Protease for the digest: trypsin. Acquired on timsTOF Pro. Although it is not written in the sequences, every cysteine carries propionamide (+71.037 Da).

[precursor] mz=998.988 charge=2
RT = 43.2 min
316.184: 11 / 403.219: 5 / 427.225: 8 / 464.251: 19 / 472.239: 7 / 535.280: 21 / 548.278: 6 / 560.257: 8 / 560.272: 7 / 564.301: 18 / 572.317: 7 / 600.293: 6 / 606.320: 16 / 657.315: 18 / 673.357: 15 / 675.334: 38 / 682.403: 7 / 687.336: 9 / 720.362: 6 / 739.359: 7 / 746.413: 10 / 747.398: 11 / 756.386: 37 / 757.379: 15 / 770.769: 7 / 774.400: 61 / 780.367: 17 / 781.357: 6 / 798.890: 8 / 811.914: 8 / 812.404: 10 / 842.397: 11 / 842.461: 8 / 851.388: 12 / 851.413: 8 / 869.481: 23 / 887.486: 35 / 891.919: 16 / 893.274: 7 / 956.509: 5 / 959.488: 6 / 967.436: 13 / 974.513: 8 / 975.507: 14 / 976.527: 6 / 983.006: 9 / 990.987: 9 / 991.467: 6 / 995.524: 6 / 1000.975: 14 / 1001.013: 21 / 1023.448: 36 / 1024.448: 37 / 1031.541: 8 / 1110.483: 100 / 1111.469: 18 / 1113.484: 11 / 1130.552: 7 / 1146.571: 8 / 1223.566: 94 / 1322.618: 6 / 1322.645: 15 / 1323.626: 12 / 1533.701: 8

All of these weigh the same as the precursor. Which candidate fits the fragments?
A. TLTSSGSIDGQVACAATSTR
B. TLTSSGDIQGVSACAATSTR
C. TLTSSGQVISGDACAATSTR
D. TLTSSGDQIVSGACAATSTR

C, TLTSSGQVISGDACAATSTR.

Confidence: 99%
Ion assignments:
316.184  b_3+
403.219  b_4+
464.251  y_4+
472.239  b_5-H2O+
535.280  y_5+
606.320  y_6+
657.315  b_7-H2O+
675.334  b_7+
756.386  b_8-H2O+
757.379  b_8-NH3+
774.400  b_8+
780.367  y_7+
851.413  y_8+
869.481  b_9-H2O+
887.486  b_9+
891.919  y_18++
956.509  b_10-H2O+
974.513  b_10+
1023.448  y_10+
1024.448  y_10+ isotope
1031.541  b_11+
1110.483  y_11+
1146.571  b_12+
1223.566  y_12+
1322.645  y_13+
1533.701  b_16+